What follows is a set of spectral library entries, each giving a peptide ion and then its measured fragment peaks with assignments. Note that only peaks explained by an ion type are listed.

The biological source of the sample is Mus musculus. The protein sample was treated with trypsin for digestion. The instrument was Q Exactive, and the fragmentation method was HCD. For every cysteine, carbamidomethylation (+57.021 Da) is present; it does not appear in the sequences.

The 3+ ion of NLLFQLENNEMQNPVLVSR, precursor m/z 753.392
670.425, 100 (y6)
784.468, 56 (y7)
200.139, 55 (a2)
341.219, 45 (b3)
228.134, 40 (b2)
120.081, 34 (Imm-F)
474.303, 34 (y4)
912.527, 34 (y8)
262.151, 30 (y2)
244.093, 29 (internal EN)
1043.565, 25 (y9)
175.119, 21 (y1)
361.219, 20 (y3)
276.134, 17 (internal FQ)
169.134, 14 (internal PV-CO)
197.129, 14 (internal PV)
573.373, 13 (y5)
895.503, 12 (y8-NH3)
389.218, 10 (internal LFQ)
310.213, 9 (internal PVL)
226.082, 9 (internal EN-H2O)
245.124, 8 (y2-NH3)
358.137, 8 (internal ENN)
335.716, 8 (y6++)
1172.605, 6 (y10)
Probability: 99%

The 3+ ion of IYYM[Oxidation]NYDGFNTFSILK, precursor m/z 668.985
120.081, 100 (Imm-F)
136.076, 96 (Imm-Y)
249.160, 30 (a2)
260.197, 23 (y2)
822.473, 22 (y7)
460.313, 21 (y4)
277.154, 20 (b2)
147.113, 20 (y1)
607.382, 19 (y5)
708.431, 14 (y6)
425.147, 13 (internal YM[Oxidation]N)
130.086, 13 (y1-NH3)
129.103, 13 (y1-H2O)
311.107, 11 (internal YM[Oxidation])
805.450, 11 (y7-NH3)
216.098, 10 (internal NT)
440.217, 10 (b3)
318.144, 9 (internal TFS-H2O)
262.086, 8 (internal M[Oxidation]N)
373.280, 7 (y3)
587.251, 6 (b4)
198.087, 6 (internal NT-H2O)
804.456, 6 (y7-H2O)
1026.562, 6 (y9)
336.155, 4 (internal TFS)
1009.535, 4 (y9-NH3)
474.169, 4 (internal YYM[Oxidation])
Probability: 99%

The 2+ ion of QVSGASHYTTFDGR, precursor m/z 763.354
232.140, 100 (y2)
859.395, 57 (y7)
1298.577, 53 (y12)
200.139, 46 (a2)
696.332, 40 (y6)
1083.486, 25 (y9)
996.455, 24 (y8)
754.847, 16 (prec-NH3++)
1211.547, 15 (y11)
595.285, 15 (y5)
355.160, 14 (b4-NH3)
649.793, 12 (y12++)
754.349, 10 (prec-H2O++)
210.124, 10 (b2-H2O)
228.134, 10 (b2)
175.119, 9 (y1)
498.729, 9 (y8++)
225.099, 9 (internal SH)
494.235, 7 (y4)
347.167, 7 (y3)
158.092, 7 (y1-NH3)
Probability: 99%

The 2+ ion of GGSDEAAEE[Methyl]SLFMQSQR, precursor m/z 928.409
1339.632, 100 (y11)
1268.595, 98 (y10)
1139.553, 90 (y9)
996.494, 90 (y8)
796.377, 65 (y6)
649.311, 49 (y5)
1410.666, 48 (y12)
909.463, 39 (y7)
390.210, 34 (y3)
175.119, 34 (y1)
518.270, 29 (y4)
316.113, 18 (internal DEA)
317.110, 18 (b4)
299.099, 18 (b4-H2O)
245.077, 17 (internal DE)
499.178, 16 (b6-H2O)
201.087, 14 (internal EA)
428.140, 14 (b5-H2O)
202.082, 12 (b3)
446.153, 10 (b5)
203.066, 10 (internal SD)
120.081, 10 (Imm-F)
570.218, 10 (b7-H2O)
185.055, 10 (internal SD-H2O)
303.177, 9 (y2)
1539.725, 9 (y13)
373.180, 8 (y3-NH3)
Probability: 90%

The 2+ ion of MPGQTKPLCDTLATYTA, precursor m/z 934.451
136.076, 100 (Imm-Y)
237.123, 66 (internal TY-CO)
265.118, 58 (internal TY)
191.103, 55 (y2)
283.140, 40 (internal PGQ)
606.284, 39 (b11-H2O++)
643.320, 30 (b6)
486.203, 29 (internal PLCD)
1229.578, 23 (b11)
173.092, 23 (y2-H2O)
512.280, 23 (internal PGQTK)
414.181, 22 (b4)
336.155, 22 (y3-H2O)
587.249, 21 (internal PLCDT)
371.175, 19 (internal PLC)
515.231, 19 (b5)
377.111, 18 (internal CDT)
384.186, 18 (internal PGQT)
229.100, 18 (b2)
211.144, 18 (internal PL)
187.144, 17 (internal TL-CO)
1128.503, 15 (b10)
215.139, 11 (internal TL)
276.065, 11 (internal CD)
1413.685, 11 (b13)
201.106, 11 (a2)
183.149, 11 (internal PL-CO)
155.082, 10 (internal PG)
437.202, 10 (y4-H2O)
359.102, 9 (internal CDT-H2O)
Probability: 99%

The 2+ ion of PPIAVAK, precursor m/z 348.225
282.181, 100 (internal PIA)
129.102, 58 (y1-H2O)
147.113, 49 (y1)
379.234, 45 (b4)
130.086, 45 (y1-NH3)
388.255, 44 (y4)
218.150, 38 (y2)
381.250, 32 (internal PIAV)
598.393, 30 (y6)
317.217, 22 (y3)
501.336, 18 (y5)
299.701, 16 (y6++)
478.303, 15 (b5)
308.197, 9 (b3)
200.139, 7 (y2-H2O)
Probability: 99%